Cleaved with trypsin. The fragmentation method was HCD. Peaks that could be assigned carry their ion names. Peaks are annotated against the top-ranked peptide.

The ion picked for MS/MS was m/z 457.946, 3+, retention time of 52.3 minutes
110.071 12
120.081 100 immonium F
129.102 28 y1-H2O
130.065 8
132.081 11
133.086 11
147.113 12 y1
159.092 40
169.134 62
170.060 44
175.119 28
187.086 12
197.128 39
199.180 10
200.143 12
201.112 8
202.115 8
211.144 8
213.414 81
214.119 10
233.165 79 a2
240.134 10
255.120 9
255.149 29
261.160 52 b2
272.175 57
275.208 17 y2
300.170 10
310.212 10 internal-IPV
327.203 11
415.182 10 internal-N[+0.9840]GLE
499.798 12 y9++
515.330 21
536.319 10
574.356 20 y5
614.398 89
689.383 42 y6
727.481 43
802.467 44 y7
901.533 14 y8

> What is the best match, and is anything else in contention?
FLIPVLN[+0.9840]GLEKK
Certainty: very strong, 99%

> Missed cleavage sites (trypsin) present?
The chain stayed uncut after K11, which makes 1.

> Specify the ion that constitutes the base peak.
mz=120.081; ion=immonium F; description=the immonium ion of phenylalanine